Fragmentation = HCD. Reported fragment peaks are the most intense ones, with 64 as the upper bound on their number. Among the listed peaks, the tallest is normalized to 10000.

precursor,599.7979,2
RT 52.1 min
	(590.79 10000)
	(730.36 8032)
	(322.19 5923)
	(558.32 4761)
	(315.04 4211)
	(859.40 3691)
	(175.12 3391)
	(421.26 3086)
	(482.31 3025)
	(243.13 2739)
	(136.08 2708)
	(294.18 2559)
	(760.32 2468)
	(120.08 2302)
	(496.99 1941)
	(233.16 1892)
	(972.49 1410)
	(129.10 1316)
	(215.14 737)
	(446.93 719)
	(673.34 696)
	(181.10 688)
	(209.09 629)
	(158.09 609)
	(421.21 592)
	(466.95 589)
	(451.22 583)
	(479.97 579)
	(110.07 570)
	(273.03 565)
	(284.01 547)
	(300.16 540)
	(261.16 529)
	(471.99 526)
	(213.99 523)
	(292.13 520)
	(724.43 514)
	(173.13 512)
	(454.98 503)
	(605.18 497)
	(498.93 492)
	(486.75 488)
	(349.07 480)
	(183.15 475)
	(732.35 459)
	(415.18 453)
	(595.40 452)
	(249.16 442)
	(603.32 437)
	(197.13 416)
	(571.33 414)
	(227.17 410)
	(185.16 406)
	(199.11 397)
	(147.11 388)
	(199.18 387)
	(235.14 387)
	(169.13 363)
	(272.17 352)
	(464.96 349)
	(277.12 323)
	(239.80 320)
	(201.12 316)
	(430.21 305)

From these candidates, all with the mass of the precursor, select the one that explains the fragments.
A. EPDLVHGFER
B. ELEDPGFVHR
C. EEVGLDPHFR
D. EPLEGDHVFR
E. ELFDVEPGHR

D (EPLEGDHVFR).

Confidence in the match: 0.99
Fragment ions:
110.07: imm(H)
120.08: imm(F)
158.09: y(1)-NH3
175.12: y(1)
199.11: a(2)
209.09: b(2)-H2O
215.14: internal LE-CO
243.13: internal LE
300.16: internal LEG
322.19: y(2)
421.21: y(7)-H2O++
421.26: y(3)
430.21: y(7)++
451.22: b(4)-H2O
486.75: y(8)++
558.32: y(4)
590.79: parent-H2O++
673.34: y(5)
730.36: y(6)
760.32: b(7)-H2O
859.40: y(7)
972.49: y(8)